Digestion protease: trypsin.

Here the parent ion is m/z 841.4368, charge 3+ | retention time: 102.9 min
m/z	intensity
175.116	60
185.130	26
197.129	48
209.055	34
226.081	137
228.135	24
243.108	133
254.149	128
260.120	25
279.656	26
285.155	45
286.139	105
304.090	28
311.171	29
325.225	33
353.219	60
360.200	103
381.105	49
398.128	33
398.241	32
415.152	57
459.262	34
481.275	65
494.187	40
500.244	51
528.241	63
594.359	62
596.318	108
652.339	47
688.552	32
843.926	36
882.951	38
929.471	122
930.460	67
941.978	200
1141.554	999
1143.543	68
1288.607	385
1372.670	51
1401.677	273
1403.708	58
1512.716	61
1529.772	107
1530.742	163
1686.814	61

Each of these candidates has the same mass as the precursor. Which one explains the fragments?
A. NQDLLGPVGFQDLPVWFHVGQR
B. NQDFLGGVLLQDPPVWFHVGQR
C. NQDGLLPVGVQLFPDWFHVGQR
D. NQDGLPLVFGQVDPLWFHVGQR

The answer is C.

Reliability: 0.99
Ion assignments:
| m/z | ion |
|---|---|
| 175.12 | y1 +R |
| 360.20 | y3 +GQ |
| 459.26 | y4 +V |
| 596.32 | y5 +H |
| 929.47 | y7 +WF |
| 1141.55 | y9 +PD |
| 1288.61 | y10 +F |
| 1529.77 | y12 +QL |
| 243.11 | b2 +NQ |
| 415.15 | b4 +DG |
| 528.24 | b5 +L |
| 1512.72 | y12-NH3 |
| 226.08 | b2-NH3 |
| 398.13 | b4-NH3 |
| 500.24 | a5 |
| 197.13 | int. PV |
| 228.14 | int. VQ |
| 254.15 | int. PVG |
| 285.16 | int. GVQ |
| 286.14 | int. DGL |
| 353.22 | int. PVGV |
| 398.24 | int. GVQL |
| 481.28 | int. PVGVQ |
| 594.36 | int. PVGVQL |